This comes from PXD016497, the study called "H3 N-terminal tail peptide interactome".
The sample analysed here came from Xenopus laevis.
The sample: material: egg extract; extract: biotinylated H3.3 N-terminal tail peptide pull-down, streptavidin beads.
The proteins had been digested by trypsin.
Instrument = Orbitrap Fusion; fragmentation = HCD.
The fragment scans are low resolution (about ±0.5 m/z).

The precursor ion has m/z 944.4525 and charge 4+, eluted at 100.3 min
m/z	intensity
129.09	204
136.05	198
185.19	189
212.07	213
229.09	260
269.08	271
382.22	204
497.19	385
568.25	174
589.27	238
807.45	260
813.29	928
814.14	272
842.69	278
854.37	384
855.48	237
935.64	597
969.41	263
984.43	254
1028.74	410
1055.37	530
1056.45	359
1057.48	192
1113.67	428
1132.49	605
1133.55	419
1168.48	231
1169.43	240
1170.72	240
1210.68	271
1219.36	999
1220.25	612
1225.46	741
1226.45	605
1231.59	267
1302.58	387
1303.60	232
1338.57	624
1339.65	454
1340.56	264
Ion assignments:
mz,ion
589.27,y6
854.37,y9
969.41,y10
1132.49,y11
1231.59,y12
1302.58,y13
842.69,y16^2
935.64,y17^2
1028.74,y19^2
1113.67,y21^2
1170.72,y22^2
1219.36,y23^2
813.29,y23^3
229.09,b2
984.43,b9
1055.37,b10
1168.48,b11
1225.46,b12
1338.57,b13
129.09,y1-18
212.07,b2-17
136.05,imm. Y
855.48,y9 13C
1056.45,b10 13C
1133.55,y11 13C
1226.45,b12 13C
1303.60,y13 13C
1339.65,b13 13C
Possible peptides:
#1 VEMEDAHTAAIGLPNGLDAWSFFAVYDGHAGSQVAK (secure, 99%)
Mods: none
Formula: C169H248N44O53S
Error: +0.7 ppm
Explained intensity: 78%
Bond coverage: 17 of 35
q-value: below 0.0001
Precursor neutral mass: 3773.781 Da
Residues the ladder does not order: V1-E2, M3-A9, G16-L17, D18-A19, S21-F23, G28-A30, G31-K36